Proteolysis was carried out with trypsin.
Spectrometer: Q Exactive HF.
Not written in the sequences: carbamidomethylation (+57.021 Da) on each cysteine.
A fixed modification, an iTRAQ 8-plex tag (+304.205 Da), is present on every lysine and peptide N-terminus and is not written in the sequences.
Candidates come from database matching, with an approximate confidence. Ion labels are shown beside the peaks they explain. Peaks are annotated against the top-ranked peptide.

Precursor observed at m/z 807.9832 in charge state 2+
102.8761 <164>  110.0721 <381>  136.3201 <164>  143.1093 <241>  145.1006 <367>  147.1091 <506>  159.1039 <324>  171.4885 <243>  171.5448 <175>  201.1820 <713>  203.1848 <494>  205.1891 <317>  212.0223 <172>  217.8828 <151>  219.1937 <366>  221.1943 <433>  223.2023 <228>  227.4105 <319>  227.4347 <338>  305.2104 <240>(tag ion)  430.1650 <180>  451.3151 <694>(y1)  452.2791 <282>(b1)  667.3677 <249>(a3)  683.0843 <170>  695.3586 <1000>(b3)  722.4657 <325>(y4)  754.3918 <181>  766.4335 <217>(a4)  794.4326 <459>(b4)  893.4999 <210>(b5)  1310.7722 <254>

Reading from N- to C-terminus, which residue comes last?
Lysine [K].

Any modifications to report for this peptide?
No modification to report.

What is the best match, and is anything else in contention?
FNEVVSALK
Conf.: confident, 98%

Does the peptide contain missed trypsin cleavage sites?
Missed cleavages: none.

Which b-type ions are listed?
b1, b3, b4 and b5.

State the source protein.
Unconventional myosin-VI (MYO6, A0A452F5D9), residues 853 to 861 (not unique: other genes encoding it, 6).

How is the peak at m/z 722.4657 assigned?
m/z: 722.4657 | Ion: y4 | Description: the last 4 residues (SALK), charge 1+